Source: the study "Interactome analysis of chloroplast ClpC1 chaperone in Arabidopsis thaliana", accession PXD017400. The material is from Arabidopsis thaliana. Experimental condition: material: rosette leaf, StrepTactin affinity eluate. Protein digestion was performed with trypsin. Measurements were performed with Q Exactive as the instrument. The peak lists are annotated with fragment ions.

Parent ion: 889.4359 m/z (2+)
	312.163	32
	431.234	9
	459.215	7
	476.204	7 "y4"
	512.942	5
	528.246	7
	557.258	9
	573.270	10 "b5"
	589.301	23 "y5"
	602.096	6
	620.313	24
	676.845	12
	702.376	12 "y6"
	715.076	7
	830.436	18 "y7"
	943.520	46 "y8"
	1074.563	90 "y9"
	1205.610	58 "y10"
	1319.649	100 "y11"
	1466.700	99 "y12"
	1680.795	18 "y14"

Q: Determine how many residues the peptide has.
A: Its length is 15 residues.

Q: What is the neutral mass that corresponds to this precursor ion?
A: The neutral mass is 1776.857 Da, from (m/z − 1.00728) × 2.

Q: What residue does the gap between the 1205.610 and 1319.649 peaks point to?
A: The spacing of 114.039 matches asparagine (N), whose residue mass is 114.043.

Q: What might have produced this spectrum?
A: PDVFNMMLQILEDGR
Probability: 0.99